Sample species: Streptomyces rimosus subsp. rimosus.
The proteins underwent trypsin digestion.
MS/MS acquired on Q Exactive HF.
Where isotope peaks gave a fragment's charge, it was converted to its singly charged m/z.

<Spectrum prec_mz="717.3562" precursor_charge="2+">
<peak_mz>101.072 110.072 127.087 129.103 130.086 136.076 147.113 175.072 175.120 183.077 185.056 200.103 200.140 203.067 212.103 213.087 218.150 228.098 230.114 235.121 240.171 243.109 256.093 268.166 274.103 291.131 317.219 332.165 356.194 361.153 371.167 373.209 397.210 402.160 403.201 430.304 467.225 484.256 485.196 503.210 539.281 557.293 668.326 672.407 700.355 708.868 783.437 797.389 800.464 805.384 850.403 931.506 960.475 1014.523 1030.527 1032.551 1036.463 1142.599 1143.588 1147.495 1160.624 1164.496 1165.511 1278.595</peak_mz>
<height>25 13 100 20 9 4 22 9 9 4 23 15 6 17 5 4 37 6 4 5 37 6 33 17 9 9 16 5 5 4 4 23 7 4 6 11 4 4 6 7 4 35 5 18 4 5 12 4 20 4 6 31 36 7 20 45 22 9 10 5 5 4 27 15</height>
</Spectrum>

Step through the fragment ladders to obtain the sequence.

The precursor at m/z 717.3562, charge 2+, has a neutral mass of 1432.698 Da.

y series (read from the C-terminus; start 19.018, water plus a proton):
y1 147.113: +128.095 = K
y2 218.150: +71.037 = A
y3 317.219: +99.069 = V
y4 430.304: +113.085 = L/I
y6 672.407: +242.103 = a gap, perhaps N + Q
y7 800.464: +128.057 = Q
y8 931.506: +131.042 = M
y9 1032.551: +101.045 = T
Whole peptide (MH+) minus the last y ion: 401.15 = residues left unassigned

For the b series, read from the N-terminus and start from a proton (1.007):
b2 203.067: +202.060 = a gap, perhaps A + M, or D + S
b3 274.103: +71.036 = A
b4 402.160: +128.057 = Q
b5 503.210: +101.050 = T

From these steps alone: (202.060 Da)AQTMQ(242.103 Da)LVAK. L stands for leucine or isoleucine, which have the same mass.

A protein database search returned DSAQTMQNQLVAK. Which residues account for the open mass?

202.060 = DS (calculated 202.059)
242.103 = NQ (calculated 242.102)
Peptide mass: 1432.698 Da (calculated).

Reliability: firm, 99%
Ions assigned: immonium Q 101.072; y1-H2O 129.103; y1-NH3 130.086; y1 147.113; a2 175.072; b2-H2O 185.056; y2-H2O 200.140; b2 203.067; y2 218.150; b3-H2O 256.093; b3 274.103; y3 317.219; NQL internal 356.194; QTM internal 361.153; QNQ internal 371.167; b4 402.160; y4 430.304; QNQL internal 484.256; b5-H2O 485.196; b5 503.210; y6 672.407; y7-NH3 783.437; y7 800.464; y8 931.506; y9 1032.551; y10-H2O 1142.599; y10-NH3 1143.588